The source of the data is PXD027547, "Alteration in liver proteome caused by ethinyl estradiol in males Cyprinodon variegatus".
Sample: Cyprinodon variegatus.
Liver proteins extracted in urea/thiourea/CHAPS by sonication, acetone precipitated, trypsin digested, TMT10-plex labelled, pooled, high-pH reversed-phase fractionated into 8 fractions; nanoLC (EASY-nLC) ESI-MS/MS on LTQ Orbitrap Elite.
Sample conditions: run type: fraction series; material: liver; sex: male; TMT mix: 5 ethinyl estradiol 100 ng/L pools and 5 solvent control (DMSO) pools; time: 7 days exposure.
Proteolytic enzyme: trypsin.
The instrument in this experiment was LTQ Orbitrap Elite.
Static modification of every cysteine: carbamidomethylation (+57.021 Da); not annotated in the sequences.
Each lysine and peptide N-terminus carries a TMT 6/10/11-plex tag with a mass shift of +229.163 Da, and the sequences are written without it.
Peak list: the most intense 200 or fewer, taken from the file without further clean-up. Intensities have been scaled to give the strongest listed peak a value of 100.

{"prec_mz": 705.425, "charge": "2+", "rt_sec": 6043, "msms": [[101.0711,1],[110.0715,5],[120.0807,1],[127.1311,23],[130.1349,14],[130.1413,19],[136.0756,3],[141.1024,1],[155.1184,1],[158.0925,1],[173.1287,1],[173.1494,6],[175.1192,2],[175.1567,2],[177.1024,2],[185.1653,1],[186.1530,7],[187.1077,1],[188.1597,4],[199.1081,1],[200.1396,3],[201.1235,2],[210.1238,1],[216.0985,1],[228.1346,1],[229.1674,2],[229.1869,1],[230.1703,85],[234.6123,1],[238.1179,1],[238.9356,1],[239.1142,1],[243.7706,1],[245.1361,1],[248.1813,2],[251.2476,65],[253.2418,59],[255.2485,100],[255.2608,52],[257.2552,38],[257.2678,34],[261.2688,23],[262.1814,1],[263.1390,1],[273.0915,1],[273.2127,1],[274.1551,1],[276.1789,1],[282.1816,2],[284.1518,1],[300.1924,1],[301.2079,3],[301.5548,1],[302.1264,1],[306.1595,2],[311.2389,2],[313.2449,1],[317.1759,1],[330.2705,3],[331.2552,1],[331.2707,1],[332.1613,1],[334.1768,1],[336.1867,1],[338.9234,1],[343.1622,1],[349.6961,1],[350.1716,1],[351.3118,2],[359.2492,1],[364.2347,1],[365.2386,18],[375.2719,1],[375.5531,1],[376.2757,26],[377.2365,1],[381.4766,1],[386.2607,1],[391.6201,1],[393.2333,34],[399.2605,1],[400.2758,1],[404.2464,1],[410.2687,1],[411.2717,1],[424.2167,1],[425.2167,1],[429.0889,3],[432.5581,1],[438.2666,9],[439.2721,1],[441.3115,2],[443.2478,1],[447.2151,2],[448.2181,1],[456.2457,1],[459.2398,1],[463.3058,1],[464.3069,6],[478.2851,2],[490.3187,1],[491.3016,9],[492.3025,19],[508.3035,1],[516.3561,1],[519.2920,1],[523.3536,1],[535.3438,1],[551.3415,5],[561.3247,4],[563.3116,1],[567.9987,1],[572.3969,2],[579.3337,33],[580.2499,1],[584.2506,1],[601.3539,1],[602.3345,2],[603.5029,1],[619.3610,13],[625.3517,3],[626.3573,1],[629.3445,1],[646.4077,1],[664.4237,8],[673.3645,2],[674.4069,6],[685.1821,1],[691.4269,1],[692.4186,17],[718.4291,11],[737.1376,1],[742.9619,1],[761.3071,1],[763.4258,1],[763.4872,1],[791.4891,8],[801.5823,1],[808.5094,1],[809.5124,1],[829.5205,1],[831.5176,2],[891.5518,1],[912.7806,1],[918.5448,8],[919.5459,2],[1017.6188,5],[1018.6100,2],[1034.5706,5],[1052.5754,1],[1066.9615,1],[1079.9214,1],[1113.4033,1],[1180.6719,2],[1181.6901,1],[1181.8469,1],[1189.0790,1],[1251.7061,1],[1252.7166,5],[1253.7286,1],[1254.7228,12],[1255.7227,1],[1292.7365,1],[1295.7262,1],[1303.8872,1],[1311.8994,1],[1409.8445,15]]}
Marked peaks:
376.2757  y1 +K
491.3016  y2 +D
619.3610  y3 +Q
718.4291  y4 +V
831.5176  y5 +I
918.5448  y6 +S
1017.6188  y7 +V
393.2333  b1 +Y
492.3025  b2 +V
579.3337  b3 +S
692.4186  b4 +I
791.4891  b5 +V
1034.5706  b7 +QD
359.2492  y1-NH3
601.3539  y3-H2O
602.3345  y3-NH3
561.3247  b3-H2O
674.4069  b4-H2O
365.2386  a1
464.3069  a2
551.3415  a3
664.4237  a4
763.4872  a5
1409.8445  precursor
282.1816  internal-VSI-H2O
300.1924  internal-VSI
343.1622  internal-VQD
399.2605  internal-VSIV
456.2457  internal-IVQD
101.0711  immonium Q
136.0756  immonium Y
230.1703  intact tag
127.1311  reporter ion
130.1349  reporter ion
130.1413  reporter ion
919.5459  y6 M+1
Assignment: YVSIVQDK, secure, 99%
Calculated monoisotopic mass: 1408.8332 Da
Intensity explained: 43%
Bond coverage: 7 of 7
Protein match: Coatomer subunit beta (A0A3Q2DQT9)
Location: 568-575
Taxon: Cyprinodon variegatus
Neutral mass: 1408.835 Da